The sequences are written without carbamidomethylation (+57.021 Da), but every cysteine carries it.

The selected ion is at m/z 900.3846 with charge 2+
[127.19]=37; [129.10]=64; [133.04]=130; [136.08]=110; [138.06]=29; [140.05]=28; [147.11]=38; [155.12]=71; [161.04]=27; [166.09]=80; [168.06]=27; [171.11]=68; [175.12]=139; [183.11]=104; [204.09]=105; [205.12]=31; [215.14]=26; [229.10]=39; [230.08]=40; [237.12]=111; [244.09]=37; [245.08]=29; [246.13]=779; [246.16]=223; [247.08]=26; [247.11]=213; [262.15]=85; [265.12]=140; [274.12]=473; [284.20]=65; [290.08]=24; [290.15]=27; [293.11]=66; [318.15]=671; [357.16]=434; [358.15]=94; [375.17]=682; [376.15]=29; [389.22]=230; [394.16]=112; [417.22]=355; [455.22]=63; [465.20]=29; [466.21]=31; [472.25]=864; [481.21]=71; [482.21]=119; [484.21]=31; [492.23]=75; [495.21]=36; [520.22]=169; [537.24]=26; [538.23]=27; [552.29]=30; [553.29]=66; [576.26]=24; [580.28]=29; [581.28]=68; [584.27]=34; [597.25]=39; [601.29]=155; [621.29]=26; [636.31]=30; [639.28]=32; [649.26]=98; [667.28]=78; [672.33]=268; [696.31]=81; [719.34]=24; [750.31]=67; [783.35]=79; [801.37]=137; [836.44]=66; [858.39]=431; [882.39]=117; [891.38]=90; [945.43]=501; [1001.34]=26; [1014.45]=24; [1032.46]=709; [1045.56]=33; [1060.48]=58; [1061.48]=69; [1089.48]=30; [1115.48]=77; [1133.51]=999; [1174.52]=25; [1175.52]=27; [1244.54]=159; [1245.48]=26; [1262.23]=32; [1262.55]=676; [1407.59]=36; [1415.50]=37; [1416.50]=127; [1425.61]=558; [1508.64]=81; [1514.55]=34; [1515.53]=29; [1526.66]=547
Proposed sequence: CLTYETSSGEAEPEAR (90%)
Mods: only the fixed ones
Chemical formula: C73H114N20O31S
Explained intensity: 67%
Bond coverage: 13 of 15
Measured neutral mass: 1798.755 Da
Residues whose order the peaks leave open: C1-L2, P13-E14
Matched peaks:
ion	m/z
a(1)	133.04
immonium Y	136.08
y(1)	175.12
internal-LT	215.14
internal-TY-CO	237.12
a(2)	246.13
y(2)	246.16
internal-TY-H2O	247.11
internal-TY	265.12
b(2)	274.12
internal-YE	293.11
b(3)-H2O	357.16
b(3)	375.17
internal-TYE	394.16
y(4)-NH3	455.22
y(4)	472.25
internal-TYET	495.21
b(4)-H2O	520.22
b(4)	538.23
y(5)	601.29
a(5)	639.28
b(5)-H2O	649.26
b(5)	667.28
y(6)	672.33
b(6)-H2O	750.31
y(7)	801.37
y(8)	858.39
prec-H2O²⁺	891.38
y(9)	945.43
y(10)-H2O	1014.45
y(10)	1032.46
y(11)	1133.51
y(12)-H2O	1244.54
y(12)	1262.55
y(14)-H2O	1508.64
y(14)	1526.66

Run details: The protein sample was treated with trypsin for digestion. Ion dissociation was performed by HCD.